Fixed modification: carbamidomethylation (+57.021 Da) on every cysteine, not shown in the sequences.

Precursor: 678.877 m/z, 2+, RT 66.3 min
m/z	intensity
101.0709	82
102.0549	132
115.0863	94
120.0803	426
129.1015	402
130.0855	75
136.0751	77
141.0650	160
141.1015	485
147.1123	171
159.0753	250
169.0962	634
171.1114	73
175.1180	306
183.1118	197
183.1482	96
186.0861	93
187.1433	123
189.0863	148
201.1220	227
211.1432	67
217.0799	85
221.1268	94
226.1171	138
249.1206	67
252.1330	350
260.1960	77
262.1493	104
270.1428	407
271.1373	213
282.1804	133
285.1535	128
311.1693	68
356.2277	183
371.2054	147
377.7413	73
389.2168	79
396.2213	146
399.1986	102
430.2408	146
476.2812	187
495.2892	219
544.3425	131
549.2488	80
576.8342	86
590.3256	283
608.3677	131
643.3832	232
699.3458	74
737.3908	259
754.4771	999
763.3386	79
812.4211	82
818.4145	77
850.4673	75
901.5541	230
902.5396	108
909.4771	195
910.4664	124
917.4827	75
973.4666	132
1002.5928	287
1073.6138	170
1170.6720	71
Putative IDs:
1. GEPATFPLGQVIK (very high)
Modifications: none | Formula: C63H101N15O18 | Explained intensity: 41% | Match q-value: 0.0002 | Species: Nitrospira moscoviensis | Residues the ladder does not order: G1-E2, P3-A4, P7-L8, G9-V11
What each peak is: 147.1123 is y1, 260.1960 is y2, 544.3425 is y5, 754.4771 is y7, 377.7413 is y7(2+), 901.5541 is y8, 1002.5928 is y9, 1170.6720 is y11, 129.1015 is y1-H2O, 130.0855 is y1-NH3, 576.8342 is y11-H2O(2+), 159.0753 is a2, 252.1330 is internal-PAT-H2O, 270.1428 is internal-PAT, 285.1535 is internal-GQV, 396.2213 is internal-PLGQ, 495.2892 is internal-PLGQV, 101.0709 is immonium Q, 102.0549 is immonium E, 120.0803 is immonium F

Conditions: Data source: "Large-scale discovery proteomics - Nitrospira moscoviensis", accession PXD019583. Origin (species): Nitrospira moscoviensis. The sample: run type: fraction series; strain: M-1; genome: NZ_CP011801.1; material: cells; medium: NOB mineral salts medium with nitrite; setting: membrane bioreactor, steady state; extract: soluble protein fraction, high pH reversed-phase fractionated; fraction: high pH fraction 5. Peptides were generated by digestion with trypsin. The instrument used was Q Exactive.